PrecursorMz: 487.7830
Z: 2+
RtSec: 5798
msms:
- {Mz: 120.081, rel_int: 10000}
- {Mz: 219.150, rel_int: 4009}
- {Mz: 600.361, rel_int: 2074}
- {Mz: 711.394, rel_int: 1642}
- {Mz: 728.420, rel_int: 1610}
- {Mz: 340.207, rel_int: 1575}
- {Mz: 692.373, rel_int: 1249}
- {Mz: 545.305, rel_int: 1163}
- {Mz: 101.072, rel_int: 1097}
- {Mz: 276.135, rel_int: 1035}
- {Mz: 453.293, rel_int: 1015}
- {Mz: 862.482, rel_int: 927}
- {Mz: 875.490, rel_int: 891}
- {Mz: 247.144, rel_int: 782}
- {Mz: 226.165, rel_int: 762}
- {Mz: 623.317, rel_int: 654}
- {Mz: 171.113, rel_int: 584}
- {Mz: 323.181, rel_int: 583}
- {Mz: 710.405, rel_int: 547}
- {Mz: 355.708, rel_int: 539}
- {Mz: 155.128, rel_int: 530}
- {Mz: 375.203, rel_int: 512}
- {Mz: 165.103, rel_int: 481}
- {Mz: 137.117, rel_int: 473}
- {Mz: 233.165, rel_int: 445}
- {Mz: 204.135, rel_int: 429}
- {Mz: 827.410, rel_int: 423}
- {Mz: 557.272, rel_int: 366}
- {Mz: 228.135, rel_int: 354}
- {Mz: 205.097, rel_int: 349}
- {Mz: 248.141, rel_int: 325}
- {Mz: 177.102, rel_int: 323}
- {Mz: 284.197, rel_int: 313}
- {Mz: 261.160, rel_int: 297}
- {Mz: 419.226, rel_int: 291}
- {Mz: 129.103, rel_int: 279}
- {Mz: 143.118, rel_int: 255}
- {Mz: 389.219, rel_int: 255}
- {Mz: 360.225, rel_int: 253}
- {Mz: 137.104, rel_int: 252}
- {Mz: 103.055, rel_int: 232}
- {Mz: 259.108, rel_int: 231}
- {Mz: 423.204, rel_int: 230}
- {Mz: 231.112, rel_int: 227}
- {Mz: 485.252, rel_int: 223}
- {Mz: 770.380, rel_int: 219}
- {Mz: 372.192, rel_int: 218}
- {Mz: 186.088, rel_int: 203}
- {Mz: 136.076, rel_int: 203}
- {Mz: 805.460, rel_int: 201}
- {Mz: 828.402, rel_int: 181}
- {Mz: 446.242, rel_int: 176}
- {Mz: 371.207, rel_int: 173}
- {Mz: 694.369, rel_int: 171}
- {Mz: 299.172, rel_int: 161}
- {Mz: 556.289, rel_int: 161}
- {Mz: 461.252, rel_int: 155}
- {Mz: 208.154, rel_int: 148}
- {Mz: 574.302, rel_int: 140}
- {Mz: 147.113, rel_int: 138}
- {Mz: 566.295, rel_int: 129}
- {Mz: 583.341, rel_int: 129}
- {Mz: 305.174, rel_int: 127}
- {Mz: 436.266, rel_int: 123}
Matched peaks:
155.128 y1 +K(+8.01)
226.165 y2 +A
340.207 y3 +N
453.293 y4 +L
600.361 y5 +F
728.420 y6 +Q
875.490 y7 +F
247.144 b2 +VF
375.203 b3 +Q
137.117 y1-H2O
208.154 y2-H2O
323.181 y3-NH3
436.266 y4-NH3
711.394 y6-NH3
219.150 a2
186.088 int NA
228.135 int LN
233.165 int FL-CO
248.141 int FQ-CO
261.160 int FL
276.135 int FQ
299.172 int LNA
389.219 int QFL
423.204 int FQF
446.242 int FLNA
101.072 Q immonium
120.081 F immonium
ID: VFQFLNAK(+8.01)
Assignment confidence: secure, 99%
Next best: -
PTMs: a heavy SILAC label on K8 | Chemical formula: C41[13C]6H71N9[15N]2O11 | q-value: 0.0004 | Protein match: Large ribosomal subunit protein eL24 (RPL24, P83731) | Position in protein: 28-35 | Taxon: Homo sapiens | Observed mass: 973.551 Da

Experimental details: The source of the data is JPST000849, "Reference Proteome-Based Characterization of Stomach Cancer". Sample source (organism): Homo sapiens. Sample conditions: strain: MKN-45; material: cells; health: stomach cancer; fraction: fraction 7. The protease used was trypsin. Acquisition: HCD on Q Exactive.